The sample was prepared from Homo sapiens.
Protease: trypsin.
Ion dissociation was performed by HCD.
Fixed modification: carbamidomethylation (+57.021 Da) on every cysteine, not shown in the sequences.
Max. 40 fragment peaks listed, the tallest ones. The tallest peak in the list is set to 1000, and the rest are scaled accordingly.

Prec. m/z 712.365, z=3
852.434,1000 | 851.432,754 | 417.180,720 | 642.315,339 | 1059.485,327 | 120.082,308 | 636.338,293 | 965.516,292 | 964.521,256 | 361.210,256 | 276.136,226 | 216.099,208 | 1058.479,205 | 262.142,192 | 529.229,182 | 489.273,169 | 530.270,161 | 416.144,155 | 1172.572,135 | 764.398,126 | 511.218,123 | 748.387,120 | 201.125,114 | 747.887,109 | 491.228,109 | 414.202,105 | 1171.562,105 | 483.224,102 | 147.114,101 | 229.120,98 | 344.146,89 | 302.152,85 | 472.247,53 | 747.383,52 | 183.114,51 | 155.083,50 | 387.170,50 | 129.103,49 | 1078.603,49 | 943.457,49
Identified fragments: imm(F) (120.082), y1-H2O (129.103), y1 (147.114), internal-PG (155.083), internal-IS-H2O (183.114), internal-IS (201.125), internal-SQ (216.099), internal-DL (229.120), y2 (262.142), internal-QF (276.136), internal-PGF (302.152), internal-DDL (344.146), y3 (361.210), b4 (414.202), internal-GQDD (416.144), internal-PGFD (417.180), y4-NH3 (472.247), y4 (489.273), internal-SQFQ (491.228), b5-H2O (511.218), b5 (529.229), y5 (636.338), b6 (642.315), y13^2 (747.383), y6 (764.398), y7 (851.432), y15-H2O^2 (852.434), b9 (943.457), y8 (964.521), y8 isotope (965.516), b10 (1058.479), b11 (1171.562), b11 isotope (1172.572)
Best candidate: IGQDDLPGFDLISQFQVDK
Probability: 0.99
Calculated mass: 2134.0582 Da
Share of listed intensity explained: 88%
Protein match: Collagen alpha-1(IX) chain (COL9A1, P20849)
Location: 49-67
Precursor neutral mass: 2134.073 Da
Residues the ladder does not order: I1-D4, P7-F9